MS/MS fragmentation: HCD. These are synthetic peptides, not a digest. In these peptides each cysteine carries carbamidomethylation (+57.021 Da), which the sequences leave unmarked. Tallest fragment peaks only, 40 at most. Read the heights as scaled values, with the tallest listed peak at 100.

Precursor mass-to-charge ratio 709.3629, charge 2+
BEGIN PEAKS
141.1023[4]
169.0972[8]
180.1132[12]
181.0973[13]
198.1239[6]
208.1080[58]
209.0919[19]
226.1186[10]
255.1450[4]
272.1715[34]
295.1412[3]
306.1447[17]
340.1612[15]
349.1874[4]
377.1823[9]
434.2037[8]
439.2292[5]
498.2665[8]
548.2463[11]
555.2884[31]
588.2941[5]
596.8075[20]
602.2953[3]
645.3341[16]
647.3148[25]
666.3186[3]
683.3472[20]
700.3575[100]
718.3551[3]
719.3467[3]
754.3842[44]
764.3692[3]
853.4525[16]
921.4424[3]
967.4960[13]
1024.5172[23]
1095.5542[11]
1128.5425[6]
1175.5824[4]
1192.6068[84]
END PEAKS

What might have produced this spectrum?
{"QPPAGNVAQGPEPR": "99%"}

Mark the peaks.
272.1715 [y2], 498.2665 [y4], 555.2884 [y5], 683.3472 [y6], 754.3842 [y7], 853.4525 [y8], 967.4960 [y9], 1024.5172 [y10], 1095.5542 [y11], 1192.6068 [y12], 596.8075 [y12++], 645.3341 [y13++], 226.1186 [b2], 255.1450 [y2-NH3], 666.3186 [y6-NH3], 1175.5824 [y12-NH3], 588.2941 [y12-NH3++], 208.1080 [b2-H2O], 209.0919 [b2-NH3], 306.1447 [b3-NH3], 377.1823 [b4-NH3], 434.2037 [b5-NH3], 548.2463 [b6-NH3], 647.3148 [b7-NH3], 718.3551 [b8-NH3], 1128.5425 [b12-H2O], 198.1239 [a2], 700.3575 [parent-H2O++], 141.1023 [int. PA-CO], 169.0972 [int. PA], 340.1612 [int. PAGN], 439.2292 [int. PAGNV]

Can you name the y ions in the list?
y2, y4, y5, y6, y7, y8, y9, y10, y11, y12 and y13.